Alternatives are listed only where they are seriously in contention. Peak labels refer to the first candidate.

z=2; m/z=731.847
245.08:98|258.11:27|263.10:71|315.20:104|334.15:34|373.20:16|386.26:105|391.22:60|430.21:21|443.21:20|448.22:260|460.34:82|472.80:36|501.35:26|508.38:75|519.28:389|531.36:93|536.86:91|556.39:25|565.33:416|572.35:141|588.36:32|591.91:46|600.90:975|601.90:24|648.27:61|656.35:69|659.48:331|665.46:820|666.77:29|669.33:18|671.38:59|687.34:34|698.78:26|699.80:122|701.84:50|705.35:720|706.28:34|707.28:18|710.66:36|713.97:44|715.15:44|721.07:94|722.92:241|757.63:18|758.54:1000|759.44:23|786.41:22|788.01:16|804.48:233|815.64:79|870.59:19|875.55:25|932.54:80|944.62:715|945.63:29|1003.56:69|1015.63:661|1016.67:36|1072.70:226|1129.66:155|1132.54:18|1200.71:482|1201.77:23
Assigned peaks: 245.08 -> y2-H2O; 263.10 -> y2; 334.15 -> y3; 373.20 -> y4-H2O; 391.22 -> y4; 430.21 -> y5-H2O; 448.22 -> y5; 460.34 -> b2; 501.35 -> y6-H2O; 519.28 -> y6; 531.36 -> b3; 588.36 -> b4; 648.27 -> y7; 659.48 -> b5; 687.34 -> y8-H2O; 705.35 -> y8; 706.28 -> y8+i; 722.92 -> precursor-H2O^2; 758.54 -> b6; 759.44 -> b6+i; 786.41 -> y9-H2O; 804.48 -> y9; 815.64 -> b7; 875.55 -> y10; 932.54 -> y11; 944.62 -> b8; 945.63 -> b8+i; 1003.56 -> y12; 1015.63 -> b9; 1016.67 -> b9+i; 1072.70 -> b10; 1129.66 -> b11; 1132.54 -> y13; 1200.71 -> b12; 1201.77 -> b12+i
Hits:
1. (tmt)-TEAGAVGEAGGAED (secure, 99%)
PTMs: a TMT 6/10/11-plex tag on the N-terminus | Share of listed intensity explained: 65% | Bond coverage: 12 of 13 | Organism: Homo sapiens | Order not shown by the fragments: E13-D14

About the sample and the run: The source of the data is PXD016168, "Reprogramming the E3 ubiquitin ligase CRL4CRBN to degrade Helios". The sample was taken from Homo sapiens. Sample details: run type: fraction series; strain: Jurkat; material: cells; health: T-cell acute lymphoblastic leukemia cell line; time: 4 hours; tmt channels: vehicle (DMSO) x3, ALV1 1 µM, ALV2 1 µM; fraction: 21. Proteolytic enzyme: trypsin. For these measurements the instrument was Orbitrap Fusion Lumos and fragmentation was done by CID. MS2 resolution: low (0.5 m/z tolerance).